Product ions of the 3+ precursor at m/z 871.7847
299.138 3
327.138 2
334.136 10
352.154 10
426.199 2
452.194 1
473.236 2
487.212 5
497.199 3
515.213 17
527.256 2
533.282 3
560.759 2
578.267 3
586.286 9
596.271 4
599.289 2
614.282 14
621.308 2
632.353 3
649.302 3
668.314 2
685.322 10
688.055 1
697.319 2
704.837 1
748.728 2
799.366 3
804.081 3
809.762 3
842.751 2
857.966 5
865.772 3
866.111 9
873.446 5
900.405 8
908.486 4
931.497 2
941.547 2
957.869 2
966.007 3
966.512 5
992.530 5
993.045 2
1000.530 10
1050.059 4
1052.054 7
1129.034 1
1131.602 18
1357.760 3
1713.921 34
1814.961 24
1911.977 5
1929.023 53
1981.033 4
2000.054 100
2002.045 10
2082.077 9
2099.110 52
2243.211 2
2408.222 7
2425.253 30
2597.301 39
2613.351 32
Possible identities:
- STYYVANTPASTLQGKPAMVITDGK (0.90)
Mods: none
Monoisotopic mass: 2612.3156 Da
Matched intensity: 72%
Bonds covered: 10 of 24
From protein: TonB-linked outer membrane protein, SusC/RagA family (SAMN05444388_103166, A0A1M5KPX7)
Protein positions: 489-513
Organism: Flavobacterium johnsoniae
Measured neutral mass: 2612.332 Da
Order taken from the database: S1-T2, P9-T12, L13-K16, P17-M19, V20-K25
Annotated peaks: y20 2000.05, y19 1929.02, y21 2099.11, y17 1713.92, y23 2425.25, y18 1814.96, y22^2+ 1131.60, b4 515.21, b5 614.28, b3-18 334.14, b6 685.32, y20^2+ 1000.53, b3 352.15, precursor-17^3+ 866.11, y21-17 2082.08, a5 586.29, b8 900.41, y23-17 2408.22, y19-17 1911.98, y21^2+ 1050.06, b5-18 596.27, b7 799.37, precursor-18^3+ 865.77, y6 632.35, b4-18 497.20, y13 1357.76, y9 931.50

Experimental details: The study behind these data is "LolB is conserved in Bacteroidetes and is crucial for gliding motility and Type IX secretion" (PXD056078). The biological source of the sample is Flavobacterium johnsoniae. Peptides were produced with trypsin as the protease. Instrument | timsTOF Pro.